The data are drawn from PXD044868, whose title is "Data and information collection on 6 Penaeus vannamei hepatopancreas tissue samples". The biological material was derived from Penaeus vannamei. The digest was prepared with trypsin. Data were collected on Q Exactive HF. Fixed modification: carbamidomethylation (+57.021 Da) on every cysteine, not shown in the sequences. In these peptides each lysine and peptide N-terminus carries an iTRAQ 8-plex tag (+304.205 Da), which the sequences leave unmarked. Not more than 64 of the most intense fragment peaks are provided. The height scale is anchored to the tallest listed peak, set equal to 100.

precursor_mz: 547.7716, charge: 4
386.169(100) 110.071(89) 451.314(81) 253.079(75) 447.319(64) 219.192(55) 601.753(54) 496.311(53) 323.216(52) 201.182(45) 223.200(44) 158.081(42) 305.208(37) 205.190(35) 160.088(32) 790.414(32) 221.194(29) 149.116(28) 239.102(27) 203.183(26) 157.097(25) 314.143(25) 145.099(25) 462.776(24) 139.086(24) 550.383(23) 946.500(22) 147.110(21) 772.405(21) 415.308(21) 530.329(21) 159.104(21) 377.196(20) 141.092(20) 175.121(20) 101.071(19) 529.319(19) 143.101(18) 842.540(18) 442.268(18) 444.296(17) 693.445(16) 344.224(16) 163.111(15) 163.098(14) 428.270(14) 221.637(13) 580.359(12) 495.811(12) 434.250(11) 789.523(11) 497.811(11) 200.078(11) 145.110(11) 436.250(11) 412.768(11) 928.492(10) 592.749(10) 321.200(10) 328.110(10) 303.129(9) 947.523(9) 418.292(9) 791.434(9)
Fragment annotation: {"451.314": "y1", "550.383": "y2", "344.224": "y3(2+)", "428.270": "y5(2+)", "442.268": "b1", "221.637": "b1(2+)", "601.753": "b8(2+)", "592.749": "b8-H2O(2+)", "110.071": "imm. H", "305.208": "whole tag"}
Possible peptides:
- HSCEGPDDMPAHVK, fairly confident
Mods: only the fixed ones
Calculated monoisotopic mass: 2187.0662 Da
Precursor mass error: -4.1 ppm
Explained intensity: 21%
Cleavages seen: 6 of 13
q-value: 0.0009
Protein match: Uncharacterized protein (C7M84_011011, A0A423T2C8)
Observed mass: 2187.057 Da
Order not fixed by the main ion series: S2-D8, P10-A11